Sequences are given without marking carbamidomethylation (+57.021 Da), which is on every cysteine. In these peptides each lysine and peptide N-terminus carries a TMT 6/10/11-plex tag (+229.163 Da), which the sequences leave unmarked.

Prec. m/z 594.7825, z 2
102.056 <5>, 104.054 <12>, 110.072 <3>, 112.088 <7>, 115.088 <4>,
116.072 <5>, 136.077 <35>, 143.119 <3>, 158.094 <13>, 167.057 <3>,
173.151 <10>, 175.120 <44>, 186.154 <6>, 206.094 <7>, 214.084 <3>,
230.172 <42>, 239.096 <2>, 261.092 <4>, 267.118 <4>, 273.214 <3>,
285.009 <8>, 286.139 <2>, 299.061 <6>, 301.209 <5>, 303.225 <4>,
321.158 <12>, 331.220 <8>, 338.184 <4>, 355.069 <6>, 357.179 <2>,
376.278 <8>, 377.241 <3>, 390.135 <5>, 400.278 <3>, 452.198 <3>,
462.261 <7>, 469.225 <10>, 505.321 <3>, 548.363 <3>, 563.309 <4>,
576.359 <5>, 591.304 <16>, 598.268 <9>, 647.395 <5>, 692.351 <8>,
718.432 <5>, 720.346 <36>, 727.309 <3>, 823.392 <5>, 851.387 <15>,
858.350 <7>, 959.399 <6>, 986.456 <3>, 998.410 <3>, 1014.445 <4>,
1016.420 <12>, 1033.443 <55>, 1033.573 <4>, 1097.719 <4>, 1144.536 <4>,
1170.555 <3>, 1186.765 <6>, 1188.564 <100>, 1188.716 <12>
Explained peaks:
y(1): 175.12
y(2): 338.18
y(3): 469.23
y(4): 598.27
y(5): 727.31
y(6): 858.35
b(1): 331.22
b(2): 462.26
b(3): 591.30
b(4): 720.35
b(5): 851.39
b(6): 1014.45
y(1)-17: 158.09
y(2)-17: 321.16
y(3)-17: 452.20
a(1): 303.23
a(3): 563.31
a(4): 692.35
a(5): 823.39
a(6): 986.46
precursor: 1188.56
internal MEE: 390.14
Imm-E: 102.06
Imm-M: 104.05
Imm-R-17: 112.09
Imm-Y: 136.08
tag ion: 230.17
Proposed peptides: {"TMEEMYR": 0.99}
Modifications: only the fixed ones
Elemental formula: C47[13C]4H82N11[15N]O16S2
Calculated mass: 1187.5518 Da
Error: -1.1 ppm
Explained intensity: 65%
Bonds covered: 6 of 6
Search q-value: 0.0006
Neutral mass: 1187.550 Da
Cleavage: one end was not made by the enzyme
Order not fixed by the main ion series: none

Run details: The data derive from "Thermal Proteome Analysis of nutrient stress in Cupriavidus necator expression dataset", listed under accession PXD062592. Material from Cupriavidus necator H16 was analysed. Cells lysed in urea or heated over a 30–100 °C gradient then lysed; tryptic digestion, TMT-10plex labelling for thermal profiling; nano-LC C18, 300 min gradient; Q Exactive positive mode, top-12 DDA HCD; MaxQuant search. Sample conditions: strain: H16; material: cells. Proteolytic enzyme: trypsin. The instrument in this experiment was Q Exactive. Note that fragments of known charge are reported as if singly charged.